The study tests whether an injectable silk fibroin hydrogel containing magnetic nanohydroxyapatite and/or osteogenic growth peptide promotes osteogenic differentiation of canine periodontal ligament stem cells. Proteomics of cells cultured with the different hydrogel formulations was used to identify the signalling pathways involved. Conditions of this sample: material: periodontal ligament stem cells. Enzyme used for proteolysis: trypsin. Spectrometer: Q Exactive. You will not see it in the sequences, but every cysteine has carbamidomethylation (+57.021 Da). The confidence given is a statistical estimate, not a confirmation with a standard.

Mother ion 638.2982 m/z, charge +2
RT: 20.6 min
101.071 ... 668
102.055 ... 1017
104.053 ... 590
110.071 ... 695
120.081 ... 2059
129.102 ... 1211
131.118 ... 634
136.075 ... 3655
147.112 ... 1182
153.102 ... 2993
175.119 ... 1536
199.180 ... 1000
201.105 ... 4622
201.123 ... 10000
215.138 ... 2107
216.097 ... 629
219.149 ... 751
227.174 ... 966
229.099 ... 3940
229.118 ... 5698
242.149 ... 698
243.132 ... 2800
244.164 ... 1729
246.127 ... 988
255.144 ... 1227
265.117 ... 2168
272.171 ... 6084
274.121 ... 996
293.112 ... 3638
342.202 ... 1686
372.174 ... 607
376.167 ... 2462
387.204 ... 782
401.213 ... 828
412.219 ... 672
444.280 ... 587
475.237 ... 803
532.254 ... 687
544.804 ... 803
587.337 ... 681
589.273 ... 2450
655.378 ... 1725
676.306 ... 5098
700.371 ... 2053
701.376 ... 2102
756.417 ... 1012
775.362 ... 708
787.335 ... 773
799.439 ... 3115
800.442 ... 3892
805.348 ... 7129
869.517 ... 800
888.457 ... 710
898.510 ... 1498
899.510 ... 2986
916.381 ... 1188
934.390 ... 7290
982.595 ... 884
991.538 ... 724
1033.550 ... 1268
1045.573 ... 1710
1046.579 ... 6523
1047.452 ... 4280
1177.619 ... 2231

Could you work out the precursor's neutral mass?
The neutral mass is 1274.582 Da, from (m/z − 1.00728) × 2.

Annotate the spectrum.
a2 = 201.123, y8 = 934.390, y7 = 805.348, y2 = 272.171, b2 = 229.118, y6 = 676.306, y5 = 589.273, b3 = 342.202, y1 = 175.119, y2-17 = 255.144, y8-18 = 916.381, imm. E = 102.055, y3 = 401.213, y7-18 = 787.335, y4 = 532.254, internal LEE = 372.174, imm. M = 104.053

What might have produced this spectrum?
DILEESGMEPR
Confidence: 0.99
Runners-up: -
Likely interfering peptide: PMFVVNTNVPR [z=2] - b2 = 229.099, b3 = 376.167, b4 = 475.237, y6 = 700.371, y7 = 799.439, y8 = 898.510, y9 = 1045.573